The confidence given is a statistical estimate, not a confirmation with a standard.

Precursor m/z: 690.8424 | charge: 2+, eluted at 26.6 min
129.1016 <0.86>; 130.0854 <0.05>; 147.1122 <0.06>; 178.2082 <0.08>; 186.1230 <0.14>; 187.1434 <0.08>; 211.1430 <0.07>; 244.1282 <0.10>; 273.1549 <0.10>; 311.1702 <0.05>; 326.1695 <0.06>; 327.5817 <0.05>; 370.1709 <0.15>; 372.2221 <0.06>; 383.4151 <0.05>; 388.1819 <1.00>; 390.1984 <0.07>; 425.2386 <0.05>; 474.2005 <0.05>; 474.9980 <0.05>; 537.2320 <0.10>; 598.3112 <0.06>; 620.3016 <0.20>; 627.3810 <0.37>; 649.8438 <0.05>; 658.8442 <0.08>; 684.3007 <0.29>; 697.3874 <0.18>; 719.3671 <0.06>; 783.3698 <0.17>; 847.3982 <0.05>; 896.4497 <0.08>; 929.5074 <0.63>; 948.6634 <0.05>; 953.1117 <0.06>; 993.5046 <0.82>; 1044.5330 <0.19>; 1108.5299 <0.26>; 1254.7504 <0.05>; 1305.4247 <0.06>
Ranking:
1. SGKDPLVFM[Oxidation]NEK [high, 99%]
Calculated monoisotopic mass: 1379.6755 Da
Share of listed intensity explained: 83%
Cleavages seen: 8 of 11
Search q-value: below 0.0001
Species: Flavobacterium johnsoniae
Order taken from the database: S1-K3, N10-E11
What each peak is: 388.1819 is b4 | 129.1016 is y1-H2O | 993.5046 is y8 | 929.5074 is y8-CH4SO | 684.3007 is y5 | 1108.5299 is y9 | 620.3016 is y5-CH4SO | 1044.5330 is y9-CH4SO | 697.3874 is b7 | 783.3698 is y6 | 370.1709 is b4-H2O | 186.1230 is int. GK | 244.1282 is int. KD | 273.1549 is b3 | 537.2320 is y4 | 658.8442 is parent-CH4SO++ | 896.4497 is y7 | 390.1984 is y3 | 211.1430 is int. PL | 147.1122 is y1 | 719.3671 is y6-CH4SO | 326.1695 is int. DPL | 130.0854 is y1-NH3 | 425.2386 is int. DPLV

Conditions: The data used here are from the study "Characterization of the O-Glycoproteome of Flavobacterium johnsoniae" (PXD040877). The sample originates from Flavobacterium johnsoniae UW101. Sample conditions: strain: UW101; extract: SDS-PAGE gel bands, trypsin digest. The peptides result from digestion with trypsin. Measured on Orbitrap Fusion Lumos.